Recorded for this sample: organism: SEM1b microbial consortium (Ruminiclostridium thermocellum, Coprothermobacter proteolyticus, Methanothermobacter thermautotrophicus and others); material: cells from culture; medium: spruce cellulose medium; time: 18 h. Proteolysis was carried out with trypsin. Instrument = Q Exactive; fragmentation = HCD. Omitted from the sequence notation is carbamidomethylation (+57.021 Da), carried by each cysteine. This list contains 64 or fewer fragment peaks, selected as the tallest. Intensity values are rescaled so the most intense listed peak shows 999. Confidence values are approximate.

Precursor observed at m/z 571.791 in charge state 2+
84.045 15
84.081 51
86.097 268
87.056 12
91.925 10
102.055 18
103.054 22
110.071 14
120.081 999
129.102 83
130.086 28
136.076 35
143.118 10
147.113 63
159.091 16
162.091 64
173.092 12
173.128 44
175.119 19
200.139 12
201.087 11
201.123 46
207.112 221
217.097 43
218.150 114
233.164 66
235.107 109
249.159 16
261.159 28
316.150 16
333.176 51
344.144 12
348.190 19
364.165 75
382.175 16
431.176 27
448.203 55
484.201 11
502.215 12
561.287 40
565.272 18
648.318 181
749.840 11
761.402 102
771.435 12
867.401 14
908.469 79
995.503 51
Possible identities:
- FSFLSLDDAK - confident
Modified residues: none
Formula: C53H79N11O17
Monoisotopic mass: 1141.5655 Da
Intensity explained: 88%
Cleavages seen: 9 of 9
Protein match: FAD-dependent pyridine nucleotide-disulfide oxidoreductase (Cthe_0200, A3DBW2)
Residues whose order the peaks leave open: none
Fragment annotation: 84.081 (K-17 immonium); 86.097 (L/I immonium); 120.081 (F immonium); 129.102 (y1-18); 130.086 (y1-17); 147.113 (y1); 200.139 (y2-18); 201.123 (y2-17); 207.112 (a2); 217.097 (b2-18); 218.150 (y2); 233.164 (int. FL-28); 235.107 (b2); 261.159 (int. FL); 316.150 (y3-17); 333.176 (y3); 344.144 (int. LDD); 348.190 (int. SFL); 364.165 (b3-18); 382.175 (b3); 431.176 (y4-17); 448.203 (y4); 561.287 (y5); 648.318 (y6); 761.402 (y7); 908.469 (y8); 995.503 (y9)